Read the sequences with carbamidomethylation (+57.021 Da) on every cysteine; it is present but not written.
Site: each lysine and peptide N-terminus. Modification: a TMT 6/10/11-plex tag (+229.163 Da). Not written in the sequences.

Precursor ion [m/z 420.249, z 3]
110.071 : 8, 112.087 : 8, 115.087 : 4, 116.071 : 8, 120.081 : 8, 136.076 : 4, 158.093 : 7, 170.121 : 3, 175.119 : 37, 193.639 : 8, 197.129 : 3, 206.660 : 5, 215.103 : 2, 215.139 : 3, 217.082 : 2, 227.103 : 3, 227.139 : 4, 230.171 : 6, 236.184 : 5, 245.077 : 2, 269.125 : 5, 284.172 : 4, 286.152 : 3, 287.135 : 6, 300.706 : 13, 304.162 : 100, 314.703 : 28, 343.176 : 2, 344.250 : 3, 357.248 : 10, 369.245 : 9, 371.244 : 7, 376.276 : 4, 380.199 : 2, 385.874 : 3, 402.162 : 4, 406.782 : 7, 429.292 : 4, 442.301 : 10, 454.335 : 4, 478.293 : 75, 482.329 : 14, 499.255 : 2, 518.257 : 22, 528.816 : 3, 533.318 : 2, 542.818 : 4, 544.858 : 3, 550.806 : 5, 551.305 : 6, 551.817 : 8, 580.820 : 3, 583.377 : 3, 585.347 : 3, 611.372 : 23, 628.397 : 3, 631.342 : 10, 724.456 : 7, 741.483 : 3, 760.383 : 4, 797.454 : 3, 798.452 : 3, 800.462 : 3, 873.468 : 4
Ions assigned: 175.119 y1 +R | 304.162 y2 +E | 518.257 y4 +VD | 631.342 y5 +I | 760.383 y6 +E | 873.468 y7 +L | 193.639 b1 2+ +R | 628.397 b3 +LE | 314.703 b3 2+ | 741.483 b4 +I | 371.244 b4 2+ | 478.293 b6 2+ +VD | 542.818 b7 2+ +E | 158.093 y1-NH3 | 286.152 y2-H2O | 287.135 y2-NH3 | 402.162 y3-NH3 | 482.329 b2-NH3 | 611.372 b3-NH3 | 724.456 b4-NH3 | 215.103 int. VD | 217.082 int. DE-CO | 245.077 int. DE | 112.087 imm. R-NH3 | 230.171 intact tag
Rank 1: RLEIVDER
How sure: confident, 99%
Alternatives: none
Calculated mass: 1257.7244 Da
Intensity explained: 68%
Bonds covered: 6 of 7
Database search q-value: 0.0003
Measured neutral mass: 1257.725 Da
Stretches of unproven order: V5-D6

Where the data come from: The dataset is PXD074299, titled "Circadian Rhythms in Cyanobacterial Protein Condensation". This sample is of Synechococcus elongatus PCC 7942 = FACHB-805 origin. Recorded for this sample: strain: PCC 7942; time: dawn; extract: insoluble pellet fraction. The enzyme used for digestion was trypsin. Note that the data were acquired on Orbitrap Fusion Lumos with HCD fragmentation.